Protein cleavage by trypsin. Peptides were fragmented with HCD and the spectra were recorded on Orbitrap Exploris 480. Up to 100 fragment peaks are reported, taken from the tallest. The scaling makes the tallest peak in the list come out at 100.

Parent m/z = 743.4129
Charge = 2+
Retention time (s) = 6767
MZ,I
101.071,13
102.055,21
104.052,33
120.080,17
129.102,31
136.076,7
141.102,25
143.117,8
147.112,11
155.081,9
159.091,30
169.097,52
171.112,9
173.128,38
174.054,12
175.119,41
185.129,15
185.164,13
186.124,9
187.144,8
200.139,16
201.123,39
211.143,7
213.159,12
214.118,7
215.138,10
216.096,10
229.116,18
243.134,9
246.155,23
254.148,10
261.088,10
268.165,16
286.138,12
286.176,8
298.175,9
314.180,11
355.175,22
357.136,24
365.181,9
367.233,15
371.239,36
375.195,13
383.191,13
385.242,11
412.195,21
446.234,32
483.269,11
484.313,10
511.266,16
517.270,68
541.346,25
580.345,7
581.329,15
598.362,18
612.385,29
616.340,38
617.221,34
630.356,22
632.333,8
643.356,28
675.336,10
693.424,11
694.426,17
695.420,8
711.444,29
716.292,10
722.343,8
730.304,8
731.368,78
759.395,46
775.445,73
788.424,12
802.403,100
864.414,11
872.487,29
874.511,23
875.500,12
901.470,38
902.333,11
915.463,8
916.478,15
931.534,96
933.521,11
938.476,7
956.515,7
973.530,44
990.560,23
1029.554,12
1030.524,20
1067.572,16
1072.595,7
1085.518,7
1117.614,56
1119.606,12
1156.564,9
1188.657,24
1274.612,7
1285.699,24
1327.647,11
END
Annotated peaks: 136.08 -> Y immonium, 159.09 -> W immonium, 173.13 -> a(2), 175.12 -> y(1), 201.12 -> b(2), 268.17 -> int. GIP, 298.18 -> b(3), 355.18 -> int. PAW, 367.23 -> int. GIPV, 371.24 -> y(3), 412.20 -> int. PAWG, 511.27 -> int. PAWGV, 541.35 -> y(5), 612.39 -> y(6), 643.36 -> y(12)^2, 775.45 -> y(7), 874.51 -> y(8), 931.53 -> y(9), 1117.61 -> y(10), 1188.66 -> y(11), 1285.70 -> y(12)
Matches:
* SLPAWGVYAGIPVR: 0.99
Formula: C71H108N18O17 | Theoretical neutral mass: 1484.8140 Da | Bonds covered: 10 of 13 | Stretches of unproven order: S1-L2, G10-I11, P12-V13